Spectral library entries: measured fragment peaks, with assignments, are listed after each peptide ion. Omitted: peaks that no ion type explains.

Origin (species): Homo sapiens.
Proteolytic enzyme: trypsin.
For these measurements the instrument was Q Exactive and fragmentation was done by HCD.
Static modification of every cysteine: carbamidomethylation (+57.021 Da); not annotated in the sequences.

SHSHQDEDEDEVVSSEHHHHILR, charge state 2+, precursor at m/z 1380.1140
175.119 32 y1
225.098 12 b2
288.203 17 y2
312.130 7 b3
401.287 17 y3
421.194 7 a4
431.178 8 b4-H2O
449.188 15 b4
468.183 8 internal SHQD
538.345 53 y4
577.247 27 b5
675.404 63 y5
692.273 65 b6
812.462 51 y6
821.315 22 b7
936.342 69 b8
949.521 54 y7
1034.474 5 y17 2+
1065.385 20 b9
1078.564 11 y8
1147.501 8 y19-NH3 2+
1156.018 7 y19 2+
1162.402 5 b10-H2O
1165.595 18 y9
1180.411 63 b10
1215.540 5 y20-H2O 2+
1224.548 32 y20 2+
1252.627 50 y10
1259.059 12 y21-H2O 2+
1268.065 54 y21 2+
1309.455 20 b11
1336.592 6 y22 2+
1351.699 29 y11
1371.105 100 precursor-H2O 2+
1408.523 20 b12
1450.765 18 y12
1507.592 24 b13
1579.807 51 y13
1694.833 13 y14
1806.864 5 y15-NH3
1810.700 11 b16
1823.878 30 y15
1938.908 8 y16
1947.760 10 b17
2067.953 17 y17
2084.822 9 b18
2182.976 7 y18
2221.884 5 b19
Confidence in the match: high, 99%

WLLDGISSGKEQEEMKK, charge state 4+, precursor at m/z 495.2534
102.055 10 imm. E
129.102 93 y1-H2O
130.086 16 y1-NH3
147.076 9 internal SS-CO
147.112 21 y1
159.091 45 imm. W
173.128 6 internal IS-CO
175.071 6 internal SS
186.123 16 internal GK
201.123 11 internal IS
229.117 7 internal LD
260.142 6 internal MK
272.175 38 a2
275.207 13 y2
286.139 9 internal LDG
300.170 16 b2
406.247 11 y3
413.254 10 b3
427.541 6 y11 3+
525.267 8 y8 2+
535.290 7 y4
544.773 5 y9-H2O 2+
553.778 29 y9 2+
557.306 11 a5
585.301 20 b5
588.786 6 y10-NH3 2+
597.293 36 y10 2+
631.804 10 y11-H2O 2+
640.809 100 y11 2+
664.329 6 y5
725.862 16 y13 2+
774.373 6 y6-H2O
783.375 24 y14 2+
792.388 8 y6
903.418 6 y7-H2O
921.432 26 y7
1106.547 7 y9
Confidence in the match: high, 99%